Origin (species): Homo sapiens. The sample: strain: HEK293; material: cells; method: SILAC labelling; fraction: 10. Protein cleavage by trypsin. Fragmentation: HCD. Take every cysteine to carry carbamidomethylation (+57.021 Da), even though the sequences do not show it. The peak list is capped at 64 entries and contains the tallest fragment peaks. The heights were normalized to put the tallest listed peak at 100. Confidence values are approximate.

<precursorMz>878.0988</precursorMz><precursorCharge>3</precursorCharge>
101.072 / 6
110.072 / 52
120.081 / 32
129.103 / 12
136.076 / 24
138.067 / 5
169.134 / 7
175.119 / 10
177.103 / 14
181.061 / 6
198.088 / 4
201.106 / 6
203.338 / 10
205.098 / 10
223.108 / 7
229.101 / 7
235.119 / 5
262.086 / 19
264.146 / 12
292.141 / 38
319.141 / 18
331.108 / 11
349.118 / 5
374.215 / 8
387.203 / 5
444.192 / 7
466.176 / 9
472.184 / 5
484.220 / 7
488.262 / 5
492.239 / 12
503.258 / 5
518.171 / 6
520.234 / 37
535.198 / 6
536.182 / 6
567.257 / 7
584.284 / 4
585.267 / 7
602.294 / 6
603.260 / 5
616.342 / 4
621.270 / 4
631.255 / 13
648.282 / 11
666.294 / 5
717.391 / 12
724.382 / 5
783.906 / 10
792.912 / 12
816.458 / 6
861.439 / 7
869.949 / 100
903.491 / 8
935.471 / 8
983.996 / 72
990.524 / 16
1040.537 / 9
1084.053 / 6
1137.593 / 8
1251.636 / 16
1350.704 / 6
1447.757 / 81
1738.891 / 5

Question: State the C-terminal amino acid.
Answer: Arginine, i.e. R.

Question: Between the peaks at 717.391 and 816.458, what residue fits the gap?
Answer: The residue mass of valine (V) is 99.068, which matches the gap of 99.067.

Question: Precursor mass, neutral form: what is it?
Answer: 2631.275 Da [(m/z − 1.00728) × 3].

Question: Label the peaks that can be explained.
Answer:
mz,ion
175.119,y1 +R
374.215,y3 +QA
503.258,y4 +E
616.342,y5 +L
717.391,y6 +T
816.458,y7 +V
903.491,y8 +S
990.524,y9 +S
1137.593,y10 +F
1251.636,y11 +N
1350.704,y12 +V
1447.757,y13 +P
724.382,y13++
792.912,y14++ +H
1738.891,y16 +PG
869.949,y16++
935.471,y17++ +M
983.996,y18++ +P
1040.537,y19++ +I
1084.053,y20++ +S
205.098,b2 +GF
319.141,b3 +N
466.176,b4 +M[Oxidation]
666.294,b6 +SI
783.906,y14-H2O++
861.439,y16-NH3++
535.198,b5-H2O
536.182,b5-NH3
602.294,b6-CH4SO
648.282,b6-H2O
177.103,a2
201.106,int(PM-CO)
229.101,int(PM)
235.119,int(HP)
262.086,int(NM[Oxidation])
292.141,int(PGH)
331.108,int(NM[Oxidation]S-H2O)
349.118,int(NM[Oxidation]S)
488.262,int(PGHPV)
520.234,int(PMPGH)
101.072,immonium Q
110.072,immonium H
120.081,immonium F

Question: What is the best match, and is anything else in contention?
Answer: {"GFNM[Oxidation]SIPMPGHPVNFSSVTLEQAR": 0.99}

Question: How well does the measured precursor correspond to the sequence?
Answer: Referenced to the computed m/z of 878.0931, the error is +6.5 ppm.

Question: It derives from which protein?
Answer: Ubiquitin-like modifier-activating enzyme ATG7 (ATG7, O95352), residues 432 to 455.